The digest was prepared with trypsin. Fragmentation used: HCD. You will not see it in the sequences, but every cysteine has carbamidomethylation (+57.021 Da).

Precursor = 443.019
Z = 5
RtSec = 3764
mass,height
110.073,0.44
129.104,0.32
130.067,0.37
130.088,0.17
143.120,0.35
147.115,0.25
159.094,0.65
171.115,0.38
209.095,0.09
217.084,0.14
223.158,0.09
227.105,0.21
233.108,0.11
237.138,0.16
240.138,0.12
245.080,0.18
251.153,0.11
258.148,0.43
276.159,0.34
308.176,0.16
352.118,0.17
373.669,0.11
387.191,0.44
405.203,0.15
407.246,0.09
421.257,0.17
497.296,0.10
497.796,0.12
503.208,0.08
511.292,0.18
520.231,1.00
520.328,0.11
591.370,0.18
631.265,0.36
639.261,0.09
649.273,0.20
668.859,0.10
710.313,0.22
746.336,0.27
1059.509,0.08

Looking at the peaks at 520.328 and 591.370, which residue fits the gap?
For a gap of 71.042, the match is alanine (A), with residue mass 71.037.

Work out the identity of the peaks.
{"147.115": "y1+", "276.159": "y2+", "405.203": "y3+", "520.231": "y4+", "649.273": "y5+", "746.336": "y6+", "373.669": "y6++", "171.115": "b2+", "407.246": "b4+", "520.328": "b5+", "591.370": "b6+", "511.292": "b10++", "668.859": "b12++", "129.104": "y1-H2O+", "130.088": "y1-NH3+", "258.148": "y2-H2O+", "387.191": "y3-H2O+", "503.208": "y4-NH3+", "631.265": "y5-H2O+", "143.120": "a2+", "209.095": "int. EP-H2O", "217.084": "int. ED-CO", "223.158": "int. HL-CO", "227.105": "int. EP", "237.138": "int. VH", "245.080": "int. ED", "251.153": "int. HL", "308.176": "int. AVH", "110.073": "imm. H", "159.094": "imm. W"}

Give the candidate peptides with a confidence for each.
VAVHLAVHGHWEEPEDEEK
Chance of being right: 0.99
Other candidates: -